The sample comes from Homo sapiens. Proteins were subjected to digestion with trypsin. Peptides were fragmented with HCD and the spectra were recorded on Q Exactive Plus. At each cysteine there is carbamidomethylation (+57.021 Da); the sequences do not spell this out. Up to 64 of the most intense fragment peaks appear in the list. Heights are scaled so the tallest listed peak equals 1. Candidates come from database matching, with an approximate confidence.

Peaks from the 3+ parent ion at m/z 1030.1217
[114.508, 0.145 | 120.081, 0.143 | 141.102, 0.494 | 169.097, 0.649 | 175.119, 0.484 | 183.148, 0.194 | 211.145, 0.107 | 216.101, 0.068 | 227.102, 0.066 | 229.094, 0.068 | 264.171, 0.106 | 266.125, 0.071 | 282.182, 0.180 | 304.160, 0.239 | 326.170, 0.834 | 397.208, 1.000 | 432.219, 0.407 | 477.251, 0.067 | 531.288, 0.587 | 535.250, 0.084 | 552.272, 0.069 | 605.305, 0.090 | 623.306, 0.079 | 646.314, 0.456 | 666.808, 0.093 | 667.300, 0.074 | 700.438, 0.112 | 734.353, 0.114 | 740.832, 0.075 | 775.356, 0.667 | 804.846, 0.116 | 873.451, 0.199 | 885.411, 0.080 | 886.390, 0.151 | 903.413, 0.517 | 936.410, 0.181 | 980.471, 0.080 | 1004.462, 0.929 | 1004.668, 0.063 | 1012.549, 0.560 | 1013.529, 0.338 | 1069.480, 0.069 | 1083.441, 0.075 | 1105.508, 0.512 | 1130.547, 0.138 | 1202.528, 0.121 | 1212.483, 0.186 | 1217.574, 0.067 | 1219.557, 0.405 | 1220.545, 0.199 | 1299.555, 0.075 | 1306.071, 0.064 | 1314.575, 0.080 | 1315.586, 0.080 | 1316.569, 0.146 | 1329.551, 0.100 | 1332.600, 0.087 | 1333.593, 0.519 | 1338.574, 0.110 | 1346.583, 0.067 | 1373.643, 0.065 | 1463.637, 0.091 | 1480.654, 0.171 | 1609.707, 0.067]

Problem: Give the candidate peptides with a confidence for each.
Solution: APLDPELHQESDM(+15.99)EFNNTTQEDVQER - 99%

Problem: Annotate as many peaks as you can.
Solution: 175.119 [y1] | 304.160 [y2] | 432.219 [y3] | 531.288 [y4] | 646.314 [y5] | 775.356 [y6] | 903.413 [y7] | 1004.462 [y8] | 1105.508 [y9] | 1219.557 [y10] | 1333.593 [y11] | 667.300 [y11(2+)] | 1480.654 [y12] | 740.832 [y12(2+)] | 1609.707 [y13] | 1346.583 [y22(2+)] | 169.097 [b2] | 282.182 [b3] | 397.208 [b4] | 623.306 [b6] | 873.451 [b8] | 1130.547 [b10] | 1217.574 [b11] | 1332.600 [b12] | 666.808 [b12(2+)] | 804.846 [b14(2+)] | 885.411 [y7-H2O] | 886.390 [y7-NH3] | 1202.528 [y10-NH3] | 1316.569 [y11-NH3] | 1463.637 [y12-NH3] | 1314.575 [y22-CH4SO(2+)] | 264.171 [b3-H2O] | 1315.586 [b12-NH3] | 141.102 [a2] | 183.148 [int. PL-CO] | 211.145 [int. PL] | 227.102 [int. PE] | 229.094 [int. NN] | 266.125 [int. HQ] | 326.170 [int. PLD] | 605.305 [int. PELHQ] | 120.081 [Imm-F]

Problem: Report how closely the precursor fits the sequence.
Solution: With a calculated m/z of 1030.1194, the error comes to +2.2 ppm.